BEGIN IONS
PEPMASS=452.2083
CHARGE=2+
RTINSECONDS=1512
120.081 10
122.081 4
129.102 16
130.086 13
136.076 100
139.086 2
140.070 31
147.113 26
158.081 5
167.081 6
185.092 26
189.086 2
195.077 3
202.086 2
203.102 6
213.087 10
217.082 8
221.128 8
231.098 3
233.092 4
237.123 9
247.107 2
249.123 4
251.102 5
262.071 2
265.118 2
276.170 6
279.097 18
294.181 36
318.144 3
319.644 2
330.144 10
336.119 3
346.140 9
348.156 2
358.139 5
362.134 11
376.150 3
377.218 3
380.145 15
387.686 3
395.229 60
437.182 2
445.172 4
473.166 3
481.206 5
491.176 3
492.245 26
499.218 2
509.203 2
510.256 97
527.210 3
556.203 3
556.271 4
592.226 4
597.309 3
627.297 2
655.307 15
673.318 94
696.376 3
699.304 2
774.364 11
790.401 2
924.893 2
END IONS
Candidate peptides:
1. ETYDTFK (0.99)
Mods: none | Elemental formula: C41H58N8O15 | Monoisotopic mass: 902.4022 Da | Error: -0.1 ppm | Cleavages seen: 6 of 6 | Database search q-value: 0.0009 | Protein match: Iron-sulfur cluster repair protein ScdA (scdA, Q99WW4) | Location: 120-126 | Organism: Staphylococcus aureus | Observed mass: 902.402 Da
Peaks accounted for: 120.081 -> F immonium; 129.102 -> y1-H2O; 130.086 -> y1-NH3; 136.076 -> Y immonium; 147.113 -> y1; 189.086 -> internal-DT-CO; 203.102 -> a2; 213.087 -> b2-H2O; 217.082 -> internal-DT; 221.128 -> internal-TF-CO; 231.098 -> b2; 237.123 -> internal-TY-CO; 247.107 -> internal-TY-H2O; 249.123 -> internal-TF; 251.102 -> internal-YD-CO; 265.118 -> internal-TY; 276.170 -> y2-H2O; 279.097 -> internal-YD; 294.181 -> y2; 362.134 -> internal-TYD-H2O; 376.150 -> b3-H2O; 377.218 -> y3-H2O; 380.145 -> internal-TYD; 387.686 -> y6^2+; 395.229 -> y3; 491.176 -> b4-H2O; 492.245 -> y4-H2O; 510.256 -> y4; 527.210 -> internal-YDTF; 592.226 -> b5-H2O; 655.307 -> y5-H2O; 673.318 -> y5; 774.364 -> y6

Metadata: Organism: Staphylococcus aureus. Insoluble protein fraction digested with trypsin by microwave-assisted digestion (60°C, 30 min), dried, dissolved in 0.1% formic acid; nanoAcquity UPLC coupled to Q Exactive, HCD fragmentation. The sample: extract: insoluble protein fraction, trypsin digest. The peptides result from digestion with trypsin. Instrument | Q Exactive.